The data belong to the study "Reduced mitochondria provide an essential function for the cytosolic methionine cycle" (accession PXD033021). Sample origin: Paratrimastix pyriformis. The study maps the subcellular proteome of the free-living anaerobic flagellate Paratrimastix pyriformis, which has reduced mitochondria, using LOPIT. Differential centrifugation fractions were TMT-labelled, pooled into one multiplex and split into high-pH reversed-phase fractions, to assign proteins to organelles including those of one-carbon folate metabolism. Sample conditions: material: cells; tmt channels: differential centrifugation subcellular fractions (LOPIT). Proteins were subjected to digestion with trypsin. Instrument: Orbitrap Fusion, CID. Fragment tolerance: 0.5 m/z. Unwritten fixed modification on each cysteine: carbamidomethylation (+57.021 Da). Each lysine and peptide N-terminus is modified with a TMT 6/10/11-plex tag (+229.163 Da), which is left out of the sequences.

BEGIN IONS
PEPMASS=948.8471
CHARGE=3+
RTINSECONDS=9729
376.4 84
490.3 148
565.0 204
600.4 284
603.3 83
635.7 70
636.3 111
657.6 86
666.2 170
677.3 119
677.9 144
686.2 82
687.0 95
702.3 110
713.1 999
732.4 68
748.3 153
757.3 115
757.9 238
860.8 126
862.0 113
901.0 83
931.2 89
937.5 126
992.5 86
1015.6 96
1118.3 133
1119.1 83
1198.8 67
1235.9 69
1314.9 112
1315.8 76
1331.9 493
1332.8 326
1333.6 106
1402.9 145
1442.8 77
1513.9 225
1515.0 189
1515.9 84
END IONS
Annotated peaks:
376.4: y1 +K
490.3: y2 +N
603.3: y3 +L
732.4: y4 +E
992.5: y6 +ME
1331.9: y9 +PEI
1402.9: y10 +A
702.3: y10^2+
1015.6: b8
565.0: b9^2+ +L
600.4: b10^2+ +A
636.3: b11^2+ +A
1442.8: b13 +TA
1513.9: b14 +A
757.9: b14^2+
1314.9: y9-NH3
713.1: b13-H2O^2+
1315.8: y9-NH3 isotope
1332.8: y9 isotope
1515.0: b14 isotope
Ranking:
1. GLSTCPIGLAATAAPEIMEELNK (90%)
Modified residues: only the fixed ones | Molecular formula: C118[13C]8H212N28[15N]2O39S2 | Calculated mass: 2843.5178 Da | Intensity explained: 66% | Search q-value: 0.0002 | From protein: Nitroreductase family (PAPYR_3425, A0ABQ8URP8) | Position in protein: 148-170 | Protein's organism: Paratrimastix pyriformis | Precursor neutral mass: 2843.519 Da | Order taken from the database: G1-G8, T12-A13, P15-I17, M18-E19